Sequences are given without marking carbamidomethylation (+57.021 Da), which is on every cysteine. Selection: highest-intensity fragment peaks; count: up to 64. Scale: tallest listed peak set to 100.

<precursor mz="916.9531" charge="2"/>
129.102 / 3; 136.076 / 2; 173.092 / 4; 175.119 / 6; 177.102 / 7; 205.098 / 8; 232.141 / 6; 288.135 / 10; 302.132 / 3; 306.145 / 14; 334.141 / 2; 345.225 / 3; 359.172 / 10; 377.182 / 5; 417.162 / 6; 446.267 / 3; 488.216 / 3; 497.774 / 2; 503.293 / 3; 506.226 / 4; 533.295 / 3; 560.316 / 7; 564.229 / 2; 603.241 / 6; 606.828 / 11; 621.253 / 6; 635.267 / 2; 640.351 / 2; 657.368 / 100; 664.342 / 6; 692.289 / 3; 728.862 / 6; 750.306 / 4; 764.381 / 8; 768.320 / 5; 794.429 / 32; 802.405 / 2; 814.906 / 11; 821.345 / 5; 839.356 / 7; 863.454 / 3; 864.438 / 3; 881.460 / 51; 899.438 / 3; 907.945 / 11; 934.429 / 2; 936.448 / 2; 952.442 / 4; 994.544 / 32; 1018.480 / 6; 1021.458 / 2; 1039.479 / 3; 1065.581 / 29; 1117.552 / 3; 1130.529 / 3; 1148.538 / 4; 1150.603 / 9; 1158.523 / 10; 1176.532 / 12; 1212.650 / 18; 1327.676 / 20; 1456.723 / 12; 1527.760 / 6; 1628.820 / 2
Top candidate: GFTAEDFALSHPGGTLGR, 0.99
PTMs: none; Mass error: +3.5 ppm; Intensity explained: 92%; Cleavages seen: 15 of 17; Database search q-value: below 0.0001; Protein match: Arabinose 5-phosphate isomerase (kdsD, A0A6L9JLF3); Taxon: Photorhabdus laumondii
Marked peaks:
657.368  y7
881.460  y9
994.544  y10
794.429  y8
1065.581  y11
1327.676  y13
1212.650  y12
306.145  b3
1456.723  y14
1176.532  b11
814.906  y16(2+)
907.945  parent-H2O(2+)
606.828  y12(2+)
288.135  b3-H2O
359.172  b4-H2O
1158.523  b11-H2O
205.098  b2
764.381  y15(2+)
839.356  b8
177.102  a2
560.316  y6
603.241  b6-H2O
664.342  y13(2+)
417.162  int TAED
175.119  y1
621.253  b6
1527.760  y15
232.141  y2
728.862  y14(2+)
821.345  b8-H2O
768.320  b7
377.182  b4
1148.538  a11
952.442  b9
173.092  int TA
506.226  b5
750.306  b7-H2O
503.293  y5
488.216  b5-H2O
345.225  y3
533.295  y11(2+)
1039.479  b10
863.454  y9-H2O
302.132  int TAE
864.438  y9-NH3
334.141  int DFA
1021.458  b10-H2O
934.429  b9-H2O
497.774  y10(2+)

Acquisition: Source species: Photorhabdus laumondii. Proteolytic enzyme: trypsin. Analysis was carried out on Q Exactive.